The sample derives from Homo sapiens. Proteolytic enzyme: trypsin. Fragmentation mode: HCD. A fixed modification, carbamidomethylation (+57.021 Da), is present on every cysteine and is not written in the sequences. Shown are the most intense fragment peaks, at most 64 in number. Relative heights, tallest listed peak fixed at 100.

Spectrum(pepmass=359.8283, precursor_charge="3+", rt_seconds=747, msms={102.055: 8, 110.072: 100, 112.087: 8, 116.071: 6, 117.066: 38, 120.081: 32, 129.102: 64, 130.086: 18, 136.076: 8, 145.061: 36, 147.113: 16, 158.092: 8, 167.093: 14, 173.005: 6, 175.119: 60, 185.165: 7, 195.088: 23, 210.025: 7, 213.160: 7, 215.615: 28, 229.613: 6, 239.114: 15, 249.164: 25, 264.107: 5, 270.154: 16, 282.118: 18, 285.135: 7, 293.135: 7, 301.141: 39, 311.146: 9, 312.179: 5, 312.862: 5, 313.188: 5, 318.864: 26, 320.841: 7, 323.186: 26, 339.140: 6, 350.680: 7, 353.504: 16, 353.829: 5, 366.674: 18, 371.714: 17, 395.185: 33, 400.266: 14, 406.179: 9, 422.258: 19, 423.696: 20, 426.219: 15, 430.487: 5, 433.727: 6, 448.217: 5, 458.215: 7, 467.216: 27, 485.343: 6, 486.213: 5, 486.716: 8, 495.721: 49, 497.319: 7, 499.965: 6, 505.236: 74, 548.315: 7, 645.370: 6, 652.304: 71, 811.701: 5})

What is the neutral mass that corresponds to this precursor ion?
1076.463 Da, from (m/z − 1.00728) × 3.

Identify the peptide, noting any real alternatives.
  SGSGHFGSGER 0.99

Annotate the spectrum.
175.119 is y1; 448.217 is y4; 505.236 is y5; 652.304 is y6; 395.185 is y7++; 423.696 is y8++; 467.216 is y9++; 495.721 is y10++; 145.061 is b2; 158.092 is y1-NH3; 486.716 is y10-H2O++; 117.066 is a2; 353.829 is precursor-H2O+++; 167.093 is int. GH-CO; 195.088 is int. GH; 264.107 is int. SGH-H2O; 282.118 is int. SGH; 285.135 is int. HF; 339.140 is int. GSGH; 102.055 is Imm-E; 110.072 is Imm-H; 112.087 is Imm-R-NH3; 120.081 is Imm-F

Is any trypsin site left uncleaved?
Count: 0.